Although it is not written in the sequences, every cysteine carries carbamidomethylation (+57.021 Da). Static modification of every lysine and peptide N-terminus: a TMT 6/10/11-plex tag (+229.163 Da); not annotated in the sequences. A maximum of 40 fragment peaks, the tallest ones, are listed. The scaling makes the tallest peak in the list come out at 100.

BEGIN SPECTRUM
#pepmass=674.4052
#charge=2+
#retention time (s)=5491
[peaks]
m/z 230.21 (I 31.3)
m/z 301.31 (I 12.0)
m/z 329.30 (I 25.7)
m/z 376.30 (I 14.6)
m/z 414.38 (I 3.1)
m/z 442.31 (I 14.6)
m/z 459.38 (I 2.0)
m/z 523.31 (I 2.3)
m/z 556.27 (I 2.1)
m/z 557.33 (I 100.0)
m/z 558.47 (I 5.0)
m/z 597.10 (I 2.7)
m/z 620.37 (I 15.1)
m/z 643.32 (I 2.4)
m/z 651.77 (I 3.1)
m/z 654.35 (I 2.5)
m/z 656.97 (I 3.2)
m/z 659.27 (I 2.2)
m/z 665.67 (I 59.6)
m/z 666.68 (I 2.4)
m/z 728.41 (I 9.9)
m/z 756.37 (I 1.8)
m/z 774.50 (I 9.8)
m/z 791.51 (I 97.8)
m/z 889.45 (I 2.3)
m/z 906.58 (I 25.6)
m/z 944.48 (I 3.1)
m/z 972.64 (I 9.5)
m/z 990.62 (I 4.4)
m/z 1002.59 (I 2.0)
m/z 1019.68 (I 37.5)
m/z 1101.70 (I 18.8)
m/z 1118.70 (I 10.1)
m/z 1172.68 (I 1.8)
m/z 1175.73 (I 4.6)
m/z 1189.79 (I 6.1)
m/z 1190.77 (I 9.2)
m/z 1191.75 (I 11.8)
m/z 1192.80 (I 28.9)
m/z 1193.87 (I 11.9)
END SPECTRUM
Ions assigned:
- y1 +K, 376.30
- y2 +F, 523.31
- y3 +P, 620.37
- y5 +NG, 791.51
- y6 +D, 906.58
- y7 +I, 1019.68
- b1 +V, 329.30
- b2 +I, 442.31
- b3 +D, 557.33
- b5 +NG, 728.41
- b7 +PF, 972.64
- y5-NH3, 774.50
- y6-NH3, 889.45
- y7-NH3, 1002.59
- b4-NH3, 654.35
- a1, 301.31
- a2, 414.38
- a4, 643.32
- a7, 944.48
- precursor-H2O²⁺, 665.67
- b3 M+1, 558.47
Putative IDs:
#1 VIDNGPFK, probability 99%
Monoisotopic mass: 1346.7964 Da
Error: -0.4 ppm
Bonds covered: 6 of 7
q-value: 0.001
Source protein: COP9 signalosome complex subunit 1 (PAPYR_806, A0ABQ8UWF7)
Protein's organism: Paratrimastix pyriformis
Stretches of unproven order: N4-G5

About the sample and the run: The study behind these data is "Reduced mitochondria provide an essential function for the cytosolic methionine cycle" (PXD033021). Biological source: Paratrimastix pyriformis. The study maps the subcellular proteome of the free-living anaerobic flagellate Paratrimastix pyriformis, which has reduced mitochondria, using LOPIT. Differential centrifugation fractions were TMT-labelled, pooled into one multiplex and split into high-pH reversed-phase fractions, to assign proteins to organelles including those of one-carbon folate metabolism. Sample conditions: material: cells; tmt channels: differential centrifugation subcellular fractions (LOPIT). Digestion: trypsin. MS instrument: Orbitrap Fusion | fragmentation: CID. The fragment scans are low resolution (about ±0.5 m/z).